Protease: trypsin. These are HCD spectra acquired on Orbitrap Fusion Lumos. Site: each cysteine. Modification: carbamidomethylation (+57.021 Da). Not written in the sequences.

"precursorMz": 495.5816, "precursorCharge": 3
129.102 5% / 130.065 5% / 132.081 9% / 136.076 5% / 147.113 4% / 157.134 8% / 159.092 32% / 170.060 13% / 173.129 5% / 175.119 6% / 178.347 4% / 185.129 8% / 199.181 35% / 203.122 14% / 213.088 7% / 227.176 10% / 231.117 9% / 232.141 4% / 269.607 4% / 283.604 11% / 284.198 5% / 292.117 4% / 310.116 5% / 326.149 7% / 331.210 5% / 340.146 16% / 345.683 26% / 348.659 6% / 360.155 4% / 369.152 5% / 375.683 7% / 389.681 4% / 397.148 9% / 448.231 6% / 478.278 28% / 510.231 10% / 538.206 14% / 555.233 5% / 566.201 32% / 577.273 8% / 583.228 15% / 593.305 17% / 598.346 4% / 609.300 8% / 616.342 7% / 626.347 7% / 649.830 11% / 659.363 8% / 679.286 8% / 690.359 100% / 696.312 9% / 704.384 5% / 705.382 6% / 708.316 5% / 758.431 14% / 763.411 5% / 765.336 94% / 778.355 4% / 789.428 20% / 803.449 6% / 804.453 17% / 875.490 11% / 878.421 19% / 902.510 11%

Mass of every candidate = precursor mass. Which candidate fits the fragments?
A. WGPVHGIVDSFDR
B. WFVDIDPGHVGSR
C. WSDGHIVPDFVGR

Option C. Match counts for b and y ions: 2 for A, 2 for B and 14 for C.

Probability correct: 99%
Fragment annotation:
* 175.12 = y1
* 232.14 = y2
* 331.21 = y3
* 478.28 = y4
* 593.31 = y5
* 690.36 = y6
* 345.68 = y6^2
* 789.43 = y7
* 902.51 = y8
* 649.83 = y12^2
* 583.23 = b5
* 292.12 = b5^2
* 696.31 = b6
* 348.66 = b6^2
* 555.23 = a5
* 310.12 = internal DGH
* 360.16 = internal PDF
* 397.15 = internal SDGH
* 159.09 = immonium W
Further peaks fit a co-eluting peptide: LLGMEWSR (2+, m/z 496.25): b2 227.18, b3 284.20, y3 448.23, y4 577.27, y5 708.32, y6 765.34, y7 878.42